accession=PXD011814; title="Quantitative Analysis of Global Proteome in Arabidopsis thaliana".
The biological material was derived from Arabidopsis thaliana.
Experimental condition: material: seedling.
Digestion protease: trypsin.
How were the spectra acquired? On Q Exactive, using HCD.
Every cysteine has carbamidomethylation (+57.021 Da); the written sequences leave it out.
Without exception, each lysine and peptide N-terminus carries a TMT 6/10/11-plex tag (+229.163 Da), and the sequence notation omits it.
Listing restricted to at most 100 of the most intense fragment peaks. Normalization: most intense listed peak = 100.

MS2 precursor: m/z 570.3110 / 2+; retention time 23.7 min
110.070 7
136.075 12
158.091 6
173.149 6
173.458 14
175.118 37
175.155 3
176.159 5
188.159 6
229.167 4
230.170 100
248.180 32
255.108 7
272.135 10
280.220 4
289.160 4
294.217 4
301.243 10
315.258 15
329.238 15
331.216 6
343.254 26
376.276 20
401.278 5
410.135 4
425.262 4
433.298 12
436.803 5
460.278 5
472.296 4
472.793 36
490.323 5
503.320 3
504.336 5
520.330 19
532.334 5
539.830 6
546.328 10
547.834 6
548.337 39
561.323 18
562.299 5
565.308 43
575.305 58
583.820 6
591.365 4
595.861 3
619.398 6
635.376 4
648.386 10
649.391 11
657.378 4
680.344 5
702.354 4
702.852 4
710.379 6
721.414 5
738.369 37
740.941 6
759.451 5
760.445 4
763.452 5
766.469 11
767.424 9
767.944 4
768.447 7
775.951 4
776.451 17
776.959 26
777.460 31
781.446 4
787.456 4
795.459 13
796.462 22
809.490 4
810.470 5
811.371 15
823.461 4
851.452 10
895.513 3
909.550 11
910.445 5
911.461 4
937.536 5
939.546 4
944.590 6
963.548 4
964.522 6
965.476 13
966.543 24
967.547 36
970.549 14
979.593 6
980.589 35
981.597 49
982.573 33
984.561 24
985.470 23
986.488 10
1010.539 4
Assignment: VMDYINR - 0.90
Mods: only the fixed ones
Calculated monoisotopic mass: 1138.6008 Da
Bonds covered: 6 of 6
Precursor neutral mass: 1138.607 Da
Residues the ladder does not order: none
Fragment annotation: 136.075: immonium Y; 158.091: y_1-17; 175.118: y_1; 230.170: tag ion; 272.135: y_2-17; 289.160: y_2; 301.243: a_1; 329.238: b_1; 410.135: internal MDY; 460.278: b_2; 565.308: y_4; 575.305: b_3; 738.369: b_4; 811.371: y_6; 823.461: a_5; 851.452: b_5